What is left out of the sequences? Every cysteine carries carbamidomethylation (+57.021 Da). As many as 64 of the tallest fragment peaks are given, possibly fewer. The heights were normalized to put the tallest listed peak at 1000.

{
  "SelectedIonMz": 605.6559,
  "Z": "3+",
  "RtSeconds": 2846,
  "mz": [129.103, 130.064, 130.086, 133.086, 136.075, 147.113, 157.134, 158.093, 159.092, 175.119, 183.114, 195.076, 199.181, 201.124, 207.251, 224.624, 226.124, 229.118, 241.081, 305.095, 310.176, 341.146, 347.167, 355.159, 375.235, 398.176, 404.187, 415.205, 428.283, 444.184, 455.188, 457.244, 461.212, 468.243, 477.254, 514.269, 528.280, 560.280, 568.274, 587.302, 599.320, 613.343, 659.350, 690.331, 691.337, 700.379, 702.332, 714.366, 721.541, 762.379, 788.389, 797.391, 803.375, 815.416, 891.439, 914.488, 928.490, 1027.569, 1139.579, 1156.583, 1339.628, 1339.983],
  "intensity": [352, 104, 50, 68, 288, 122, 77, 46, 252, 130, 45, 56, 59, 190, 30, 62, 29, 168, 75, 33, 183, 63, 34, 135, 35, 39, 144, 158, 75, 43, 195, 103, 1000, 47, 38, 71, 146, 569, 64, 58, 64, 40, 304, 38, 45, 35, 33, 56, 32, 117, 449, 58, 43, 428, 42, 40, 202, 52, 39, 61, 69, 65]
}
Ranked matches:
1. LTKEDIDIVEVVGGGS(fo)R, probability 85%
2. other, probability 15%
Molecular formula: C77H131N21O29
Mass error: +2.0 ppm
Explained intensity: 51%
Backbone bonds with an ion: 11 of 16
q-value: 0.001
From protein: Heat shock protein Hsp88 (SMACR_01721, A0A8S8ZYJ1)
Taxon: Sordaria macrospora
Observed mass: 1813.946 Da
Order not shown by the fragments: L1-D5, G15-S16
Peaks accounted for:
- 175.119: y1
- 347.167: y3
- 404.187: y4
- 461.212: y5
- 560.280: y6
- 659.350: y7
- 788.389: y8
- 587.302: b5
- 700.379: b6
- 815.416: b7
- 928.490: b8
- 1027.569: b9
- 158.093: y1-NH3
- 444.184: y5-NH3
- 797.391: b7-H2O
- 1139.579: b10-NH3
- 201.124: internal DI-CO
- 229.118: internal DI

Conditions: The sample was prepared from Sordaria macrospora. The sample: genotype: wild type; medium: SWG medium. The proteins underwent trypsin digestion. Mass spectrometer Q Exactive HF, fragmentation HCD.